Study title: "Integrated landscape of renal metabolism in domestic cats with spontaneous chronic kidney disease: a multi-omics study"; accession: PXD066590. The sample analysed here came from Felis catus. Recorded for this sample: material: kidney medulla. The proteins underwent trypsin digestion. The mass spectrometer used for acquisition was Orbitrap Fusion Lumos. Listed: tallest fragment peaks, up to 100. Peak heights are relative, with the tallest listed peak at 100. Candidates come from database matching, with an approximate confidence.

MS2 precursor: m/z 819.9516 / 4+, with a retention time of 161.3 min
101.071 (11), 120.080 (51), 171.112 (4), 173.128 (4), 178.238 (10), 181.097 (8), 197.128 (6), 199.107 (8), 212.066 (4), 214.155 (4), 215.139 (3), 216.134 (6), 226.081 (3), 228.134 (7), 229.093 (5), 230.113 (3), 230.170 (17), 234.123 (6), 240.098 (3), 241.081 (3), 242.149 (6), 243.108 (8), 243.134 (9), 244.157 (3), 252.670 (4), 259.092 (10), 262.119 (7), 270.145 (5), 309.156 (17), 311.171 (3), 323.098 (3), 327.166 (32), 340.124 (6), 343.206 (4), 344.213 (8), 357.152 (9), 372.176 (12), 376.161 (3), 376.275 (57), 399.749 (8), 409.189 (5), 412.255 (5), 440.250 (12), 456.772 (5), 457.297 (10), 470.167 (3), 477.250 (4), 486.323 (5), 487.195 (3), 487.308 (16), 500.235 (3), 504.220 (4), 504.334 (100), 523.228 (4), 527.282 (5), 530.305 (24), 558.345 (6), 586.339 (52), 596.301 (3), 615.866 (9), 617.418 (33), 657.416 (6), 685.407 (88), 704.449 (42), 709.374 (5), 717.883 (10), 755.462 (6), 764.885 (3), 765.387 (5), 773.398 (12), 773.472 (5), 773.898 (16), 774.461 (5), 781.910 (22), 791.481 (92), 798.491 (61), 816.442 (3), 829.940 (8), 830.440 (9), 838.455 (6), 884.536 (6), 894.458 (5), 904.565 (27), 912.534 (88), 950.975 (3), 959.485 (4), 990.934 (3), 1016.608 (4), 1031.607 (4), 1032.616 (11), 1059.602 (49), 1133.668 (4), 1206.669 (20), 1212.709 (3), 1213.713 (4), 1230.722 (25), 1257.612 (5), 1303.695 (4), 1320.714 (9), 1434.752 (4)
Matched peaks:
y1	376.275
y2	504.334
y2++	252.670
y3	617.418
y4	704.449
y5	791.481
y6	904.565
y7	1032.616
y8	1133.668
y9	1230.722
y9++	615.866
b1	344.213
b2	457.297
b3	586.339
b4	685.407
b5	798.491
b6	912.534
b7	1059.602
b8	1206.669
b9	1320.714
b10	1434.752
y2-H2O	486.323
y2-NH3	487.308
y2-NH3++	244.157
y5-H2O	773.472
y5-NH3	774.461
y9-H2O	1212.709
b9-NH3	1303.695
a3	558.345
a4	657.416
a6	884.536
a7	1031.607
internal PT-CO	171.112
internal PT-H2O	181.097
internal PT	199.107
internal QI-CO	214.155
internal LE-CO	215.139
internal LN	228.134
internal NN	229.093
internal TQ	230.113
internal NF-CO	234.123
internal EE-H2O	241.081
internal QI	242.149
internal NQ	243.108
internal LE	243.134
internal EE	259.092
internal NF	262.119
internal PTQ-H2O	309.156
internal PTQ	327.166
internal NNQ	357.152
internal IEE	372.176
internal FNN	376.161
internal NFF	409.189
internal LPTQ	440.250
internal QIEE	500.235
internal FNNQ	504.220
internal NFFN	523.228
internal PTQIS	527.282
imm Q	101.071
imm F	120.080
tag ion	230.170
y9-H2O isotope	1213.713
Candidates:
1. (tmt)-NLEVLNFFNNQIEELPTQISSLQK(tmt), 99%
Error: -1.1 ppm
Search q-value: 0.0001
Protein: Disease resistance R13L4/SHOC-2-like LRR domain-containing protein (RSU1, A0ABI7YT75)
Observed mass: 3275.777 Da
Order not fixed by the main ion series: Q11-L15